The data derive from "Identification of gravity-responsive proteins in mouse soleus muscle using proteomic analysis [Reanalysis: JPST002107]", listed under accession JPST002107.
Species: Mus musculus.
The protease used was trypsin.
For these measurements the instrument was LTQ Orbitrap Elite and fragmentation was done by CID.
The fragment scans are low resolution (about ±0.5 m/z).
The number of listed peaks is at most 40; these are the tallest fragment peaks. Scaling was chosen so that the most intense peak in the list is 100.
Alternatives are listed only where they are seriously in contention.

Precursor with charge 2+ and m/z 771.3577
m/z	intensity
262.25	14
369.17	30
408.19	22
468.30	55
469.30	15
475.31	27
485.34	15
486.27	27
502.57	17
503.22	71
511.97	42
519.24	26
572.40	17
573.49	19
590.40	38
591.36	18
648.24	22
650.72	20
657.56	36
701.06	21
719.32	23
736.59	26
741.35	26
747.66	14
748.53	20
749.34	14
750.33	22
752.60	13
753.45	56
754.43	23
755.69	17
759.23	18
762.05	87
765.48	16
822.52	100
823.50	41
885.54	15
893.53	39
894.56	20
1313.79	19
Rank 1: [+43.0058]-TLVSGM[+15.9949]ASSAC[+57.0215]AATR
Confidence: less likely
Close rivals: nothing close
Neutral mass: 1540.701 Da
Peak labels:
ion	m/z
y7	736.59
y7 2+	369.17
y8 +S	823.50
b6	648.24
b9 +ASS	893.53
b7 or y7-NH3	719.32
p-H2O 2+	762.05